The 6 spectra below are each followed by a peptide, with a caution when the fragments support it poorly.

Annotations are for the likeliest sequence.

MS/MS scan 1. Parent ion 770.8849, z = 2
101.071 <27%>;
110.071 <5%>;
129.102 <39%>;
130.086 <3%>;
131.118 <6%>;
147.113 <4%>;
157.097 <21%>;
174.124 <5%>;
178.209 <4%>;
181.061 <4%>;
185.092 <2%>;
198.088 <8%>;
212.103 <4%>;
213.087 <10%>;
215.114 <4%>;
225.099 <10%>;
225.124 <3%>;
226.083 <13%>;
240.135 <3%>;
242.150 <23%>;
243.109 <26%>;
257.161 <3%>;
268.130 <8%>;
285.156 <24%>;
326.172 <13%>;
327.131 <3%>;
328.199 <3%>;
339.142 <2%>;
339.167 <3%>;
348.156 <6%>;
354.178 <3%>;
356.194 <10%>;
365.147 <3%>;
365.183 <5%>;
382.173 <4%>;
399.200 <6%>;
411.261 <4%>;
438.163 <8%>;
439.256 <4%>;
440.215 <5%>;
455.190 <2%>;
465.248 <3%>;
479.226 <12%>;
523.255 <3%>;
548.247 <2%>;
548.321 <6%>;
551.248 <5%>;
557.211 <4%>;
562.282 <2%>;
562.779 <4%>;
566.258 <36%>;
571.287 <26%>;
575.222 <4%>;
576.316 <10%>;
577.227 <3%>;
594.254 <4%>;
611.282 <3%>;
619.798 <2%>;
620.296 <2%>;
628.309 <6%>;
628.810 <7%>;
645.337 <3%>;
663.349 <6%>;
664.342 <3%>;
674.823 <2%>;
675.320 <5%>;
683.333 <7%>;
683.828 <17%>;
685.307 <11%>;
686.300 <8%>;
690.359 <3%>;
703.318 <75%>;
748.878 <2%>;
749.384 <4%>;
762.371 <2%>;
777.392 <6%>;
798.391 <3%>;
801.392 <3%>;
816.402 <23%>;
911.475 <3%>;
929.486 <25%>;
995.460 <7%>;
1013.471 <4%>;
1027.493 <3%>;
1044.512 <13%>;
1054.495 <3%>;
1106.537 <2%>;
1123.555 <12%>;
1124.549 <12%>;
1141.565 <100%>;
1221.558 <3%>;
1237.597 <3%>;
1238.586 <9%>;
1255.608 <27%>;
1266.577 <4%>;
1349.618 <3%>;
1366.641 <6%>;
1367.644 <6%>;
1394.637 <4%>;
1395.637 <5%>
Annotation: no assignments
Best candidate: unassigned
Neutral mass: 1539.755 Da

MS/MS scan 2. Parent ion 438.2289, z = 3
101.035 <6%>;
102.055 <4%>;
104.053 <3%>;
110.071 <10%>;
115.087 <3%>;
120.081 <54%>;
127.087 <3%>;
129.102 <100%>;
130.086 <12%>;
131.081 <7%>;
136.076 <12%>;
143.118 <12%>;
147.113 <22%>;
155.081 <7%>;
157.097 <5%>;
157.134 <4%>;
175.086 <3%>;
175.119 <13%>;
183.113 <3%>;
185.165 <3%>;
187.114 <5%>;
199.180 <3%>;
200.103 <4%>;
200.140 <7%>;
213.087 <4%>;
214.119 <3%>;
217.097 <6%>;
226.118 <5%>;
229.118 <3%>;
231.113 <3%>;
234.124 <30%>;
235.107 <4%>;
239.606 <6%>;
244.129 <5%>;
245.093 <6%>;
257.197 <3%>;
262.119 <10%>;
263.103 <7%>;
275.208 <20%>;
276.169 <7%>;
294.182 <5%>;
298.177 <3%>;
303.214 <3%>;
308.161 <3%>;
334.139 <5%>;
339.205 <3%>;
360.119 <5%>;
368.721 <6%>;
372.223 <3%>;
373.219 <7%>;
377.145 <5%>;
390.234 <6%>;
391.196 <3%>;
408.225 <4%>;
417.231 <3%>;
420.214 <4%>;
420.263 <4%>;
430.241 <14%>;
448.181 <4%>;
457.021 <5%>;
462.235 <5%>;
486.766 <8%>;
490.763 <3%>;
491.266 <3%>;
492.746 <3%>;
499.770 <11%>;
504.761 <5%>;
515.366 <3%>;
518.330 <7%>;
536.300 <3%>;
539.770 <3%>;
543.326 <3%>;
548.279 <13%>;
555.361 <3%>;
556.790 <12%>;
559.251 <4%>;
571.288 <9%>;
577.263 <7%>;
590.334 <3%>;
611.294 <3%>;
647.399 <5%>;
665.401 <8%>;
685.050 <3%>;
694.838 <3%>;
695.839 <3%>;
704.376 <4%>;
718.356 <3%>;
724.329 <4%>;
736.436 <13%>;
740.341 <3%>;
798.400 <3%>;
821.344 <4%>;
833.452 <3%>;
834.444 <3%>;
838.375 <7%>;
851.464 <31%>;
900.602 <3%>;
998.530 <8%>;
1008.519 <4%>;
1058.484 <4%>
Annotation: no assignments
Best candidate: no confident match
Neutral mass: 1311.665 Da

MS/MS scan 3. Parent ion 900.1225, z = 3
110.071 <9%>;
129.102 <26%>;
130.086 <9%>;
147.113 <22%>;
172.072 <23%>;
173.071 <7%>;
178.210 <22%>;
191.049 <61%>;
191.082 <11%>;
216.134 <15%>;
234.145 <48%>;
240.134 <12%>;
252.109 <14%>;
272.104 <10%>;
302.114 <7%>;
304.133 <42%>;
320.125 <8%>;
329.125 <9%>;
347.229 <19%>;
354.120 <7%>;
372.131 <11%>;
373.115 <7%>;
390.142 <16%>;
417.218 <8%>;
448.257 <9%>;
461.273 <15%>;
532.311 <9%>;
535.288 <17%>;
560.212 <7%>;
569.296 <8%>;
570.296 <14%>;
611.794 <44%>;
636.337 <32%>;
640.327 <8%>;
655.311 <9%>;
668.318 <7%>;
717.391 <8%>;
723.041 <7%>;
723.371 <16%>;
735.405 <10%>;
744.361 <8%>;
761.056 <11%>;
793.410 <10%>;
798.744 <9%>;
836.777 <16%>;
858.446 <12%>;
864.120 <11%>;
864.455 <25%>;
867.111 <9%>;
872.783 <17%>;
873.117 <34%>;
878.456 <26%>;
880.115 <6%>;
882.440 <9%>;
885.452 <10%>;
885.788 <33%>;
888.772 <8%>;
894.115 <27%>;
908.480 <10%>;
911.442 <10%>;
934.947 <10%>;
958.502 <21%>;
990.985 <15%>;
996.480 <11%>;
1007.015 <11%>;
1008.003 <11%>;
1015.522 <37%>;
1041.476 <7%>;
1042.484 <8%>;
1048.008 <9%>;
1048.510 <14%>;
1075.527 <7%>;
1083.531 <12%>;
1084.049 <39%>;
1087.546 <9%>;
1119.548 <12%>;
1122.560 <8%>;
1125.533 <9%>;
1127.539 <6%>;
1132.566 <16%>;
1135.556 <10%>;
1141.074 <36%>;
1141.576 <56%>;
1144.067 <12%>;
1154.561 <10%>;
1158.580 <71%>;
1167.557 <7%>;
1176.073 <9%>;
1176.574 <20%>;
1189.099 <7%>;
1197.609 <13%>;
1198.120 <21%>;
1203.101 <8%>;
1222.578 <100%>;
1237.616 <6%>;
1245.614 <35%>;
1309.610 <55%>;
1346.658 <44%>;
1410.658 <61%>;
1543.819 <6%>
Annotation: no assignments
Best candidate: none found
Neutral mass: 2697.346 Da

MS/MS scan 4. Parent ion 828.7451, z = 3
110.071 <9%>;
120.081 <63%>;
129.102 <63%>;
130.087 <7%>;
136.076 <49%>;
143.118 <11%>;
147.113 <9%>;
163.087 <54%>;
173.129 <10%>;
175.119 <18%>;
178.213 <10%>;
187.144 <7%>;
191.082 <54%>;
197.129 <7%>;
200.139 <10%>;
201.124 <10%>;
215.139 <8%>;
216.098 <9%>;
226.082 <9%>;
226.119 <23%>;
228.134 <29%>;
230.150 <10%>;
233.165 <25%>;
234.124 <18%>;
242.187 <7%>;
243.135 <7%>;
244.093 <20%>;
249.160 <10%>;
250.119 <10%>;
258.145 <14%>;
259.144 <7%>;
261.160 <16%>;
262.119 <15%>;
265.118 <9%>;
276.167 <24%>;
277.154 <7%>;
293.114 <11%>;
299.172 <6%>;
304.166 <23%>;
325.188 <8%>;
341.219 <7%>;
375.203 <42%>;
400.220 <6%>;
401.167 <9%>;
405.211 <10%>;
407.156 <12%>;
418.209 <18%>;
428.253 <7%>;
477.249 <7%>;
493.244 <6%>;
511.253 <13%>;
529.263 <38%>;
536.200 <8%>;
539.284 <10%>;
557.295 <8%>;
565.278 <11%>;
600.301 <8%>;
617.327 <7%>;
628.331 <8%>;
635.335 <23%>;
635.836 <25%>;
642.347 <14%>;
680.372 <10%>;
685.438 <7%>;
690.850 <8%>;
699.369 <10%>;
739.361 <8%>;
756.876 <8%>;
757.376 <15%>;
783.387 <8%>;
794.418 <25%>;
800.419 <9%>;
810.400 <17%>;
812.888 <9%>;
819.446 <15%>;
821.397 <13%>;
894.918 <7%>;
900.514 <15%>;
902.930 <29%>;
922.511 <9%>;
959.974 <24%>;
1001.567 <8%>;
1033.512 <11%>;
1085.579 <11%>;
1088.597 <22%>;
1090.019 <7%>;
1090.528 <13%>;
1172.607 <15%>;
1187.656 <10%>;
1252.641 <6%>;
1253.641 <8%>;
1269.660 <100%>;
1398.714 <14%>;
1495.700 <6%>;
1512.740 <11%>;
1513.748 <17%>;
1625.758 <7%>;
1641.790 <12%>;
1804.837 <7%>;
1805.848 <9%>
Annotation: no assignments
Best candidate: unknown
Neutral mass: 2483.213 Da

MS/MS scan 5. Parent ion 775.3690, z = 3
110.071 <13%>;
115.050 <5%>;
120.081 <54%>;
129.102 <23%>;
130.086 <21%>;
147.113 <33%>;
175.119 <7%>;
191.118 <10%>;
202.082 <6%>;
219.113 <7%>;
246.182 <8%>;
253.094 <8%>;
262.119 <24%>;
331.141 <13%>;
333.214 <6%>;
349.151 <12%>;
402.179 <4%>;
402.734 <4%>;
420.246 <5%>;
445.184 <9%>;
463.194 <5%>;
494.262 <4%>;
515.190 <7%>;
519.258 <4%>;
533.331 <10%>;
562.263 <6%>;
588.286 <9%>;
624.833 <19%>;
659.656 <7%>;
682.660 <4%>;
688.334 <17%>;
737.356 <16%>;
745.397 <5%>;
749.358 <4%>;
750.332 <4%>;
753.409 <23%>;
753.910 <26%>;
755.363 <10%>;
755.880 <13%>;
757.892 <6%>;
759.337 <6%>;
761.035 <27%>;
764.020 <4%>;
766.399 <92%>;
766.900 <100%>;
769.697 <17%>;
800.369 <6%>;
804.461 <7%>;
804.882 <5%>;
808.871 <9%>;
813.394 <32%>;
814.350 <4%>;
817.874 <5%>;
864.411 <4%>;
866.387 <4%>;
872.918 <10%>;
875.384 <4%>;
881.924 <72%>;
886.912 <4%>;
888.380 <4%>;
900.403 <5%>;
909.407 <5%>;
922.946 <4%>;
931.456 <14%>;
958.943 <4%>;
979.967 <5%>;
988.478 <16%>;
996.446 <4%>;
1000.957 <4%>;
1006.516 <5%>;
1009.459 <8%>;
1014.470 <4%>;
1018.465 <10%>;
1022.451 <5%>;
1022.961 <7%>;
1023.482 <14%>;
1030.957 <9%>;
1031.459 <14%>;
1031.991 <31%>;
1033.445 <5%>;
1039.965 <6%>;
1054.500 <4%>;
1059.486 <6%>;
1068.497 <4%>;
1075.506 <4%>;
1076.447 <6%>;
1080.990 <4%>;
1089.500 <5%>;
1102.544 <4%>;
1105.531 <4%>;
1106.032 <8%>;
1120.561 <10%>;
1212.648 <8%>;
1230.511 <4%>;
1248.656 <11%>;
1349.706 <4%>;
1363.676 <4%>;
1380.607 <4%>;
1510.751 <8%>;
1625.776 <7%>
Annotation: 110.071 (immonium H) | 120.081 (immonium F) | 129.102 (y1-H2O) | 130.086 (y1-NH3) | 147.113 (y1) | 202.082 (NS internal) | 246.182 (y2) | 253.094 (HD internal) | 333.214 (y3) | 402.734 (y7^2) | 420.246 (y4) | 515.190 (HDFD internal) | 533.331 (y5) | 624.833 (y11^2) | 659.656 (y17^3) | 755.880 (y13^2) | 769.697 (prec-NH3^3) | 804.461 (y7) | 804.882 (y14-NH3^2) | 813.394 (y14^2) | 872.918 (y15-H2O^2) | 881.924 (y15^2) | 922.946 (y16-NH3^2) | 931.456 (y16^2) | 979.967 (y17-H2O^2) | 996.446 (b17^2) | 1006.516 (y9) | 1023.482 (y18-H2O^2) | 1030.957 (b18-H2O^2) | 1031.459 (b18-H2O^2 M+1) | 1039.965 (b18^2) | 1076.447 (b9) | 1080.990 (b19-NH3^2) | 1089.500 (b19^2) | 1102.544 (y10-H2O) | 1106.032 (y19^2) | 1120.561 (y10) | 1248.656 (y11) | 1363.676 (y12) | 1510.751 (y13) | 1625.776 (y14)
Best candidate: (ac)-AFSN(deam)VHDFDKNSDRDISSVK, probability 75% / (ac)-AFSNVHDFDKNSDRDISSVK at M+1, probability 20%
A deamidated peptide is hard to tell from a heavier isotope of the unmodified one.
Neutral mass: 2323.085 Da

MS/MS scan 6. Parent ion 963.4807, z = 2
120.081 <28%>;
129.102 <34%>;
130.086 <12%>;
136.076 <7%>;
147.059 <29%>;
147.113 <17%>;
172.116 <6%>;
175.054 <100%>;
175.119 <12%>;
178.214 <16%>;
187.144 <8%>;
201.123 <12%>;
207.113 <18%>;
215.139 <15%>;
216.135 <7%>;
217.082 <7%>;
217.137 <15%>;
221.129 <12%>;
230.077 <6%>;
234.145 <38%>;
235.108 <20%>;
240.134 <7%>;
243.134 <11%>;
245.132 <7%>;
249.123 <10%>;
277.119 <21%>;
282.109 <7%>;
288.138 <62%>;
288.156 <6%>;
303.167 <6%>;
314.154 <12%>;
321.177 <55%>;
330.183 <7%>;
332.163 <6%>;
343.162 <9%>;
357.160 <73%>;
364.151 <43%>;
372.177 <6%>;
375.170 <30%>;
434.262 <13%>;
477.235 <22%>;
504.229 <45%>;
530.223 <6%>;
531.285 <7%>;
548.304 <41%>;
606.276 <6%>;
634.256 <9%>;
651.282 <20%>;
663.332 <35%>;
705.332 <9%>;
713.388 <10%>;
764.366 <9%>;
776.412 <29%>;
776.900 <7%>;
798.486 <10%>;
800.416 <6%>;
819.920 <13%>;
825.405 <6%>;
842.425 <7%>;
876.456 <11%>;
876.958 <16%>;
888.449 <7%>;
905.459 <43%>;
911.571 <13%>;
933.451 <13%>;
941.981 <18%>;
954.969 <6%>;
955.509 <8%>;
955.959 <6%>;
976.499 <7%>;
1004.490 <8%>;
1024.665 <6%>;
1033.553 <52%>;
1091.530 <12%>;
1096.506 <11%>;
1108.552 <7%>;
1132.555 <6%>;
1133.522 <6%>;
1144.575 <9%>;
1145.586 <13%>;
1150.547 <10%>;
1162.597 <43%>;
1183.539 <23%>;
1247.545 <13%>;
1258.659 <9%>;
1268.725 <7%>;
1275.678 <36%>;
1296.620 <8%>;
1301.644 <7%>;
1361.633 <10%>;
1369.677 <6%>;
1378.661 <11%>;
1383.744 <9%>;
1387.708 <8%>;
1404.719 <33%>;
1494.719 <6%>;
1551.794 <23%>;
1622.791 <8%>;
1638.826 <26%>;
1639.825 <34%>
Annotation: 120.081 (immonium F) | 129.102 (y1-H2O) | 130.086 (y1-NH3) | 147.113 (y1) | 216.135 (y2-H2O) | 234.145 (y2) | 288.156 (LSS internal) | 303.167 (y3-H2O) | 321.177 (y3) | 343.162 (IDN internal) | 364.151 (SFE internal) | 372.177 (ELE internal) | 434.262 (y4) | 477.235 (ISFE internal) | 548.304 (y5) | 663.332 (y6) | 776.412 (y7) | 819.920 (y14^2) | 876.456 (y15^2) | 876.958 (y15^2 M+1) | 905.459 (y8) | 1033.553 (y9) | 1144.575 (y10-H2O) | 1145.586 (y10-H2O M+1) | 1162.597 (y10) | 1258.659 (y11-NH3) | 1275.678 (y11) | 1387.708 (y12-NH3) | 1404.719 (y12) | 1551.794 (y13) | 1638.826 (y14) | 1639.825 (y14 M+1)
Best candidate: (ac)-MISFELEKEIDNLSSK at M+1, probability 99%
Molecular formula: C84H137N19O30S
Neutral mass: 1924.947 Da (M+1 peak)

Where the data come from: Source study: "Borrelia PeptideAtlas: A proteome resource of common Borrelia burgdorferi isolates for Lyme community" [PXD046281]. Organism of origin: Borreliella burgdorferi. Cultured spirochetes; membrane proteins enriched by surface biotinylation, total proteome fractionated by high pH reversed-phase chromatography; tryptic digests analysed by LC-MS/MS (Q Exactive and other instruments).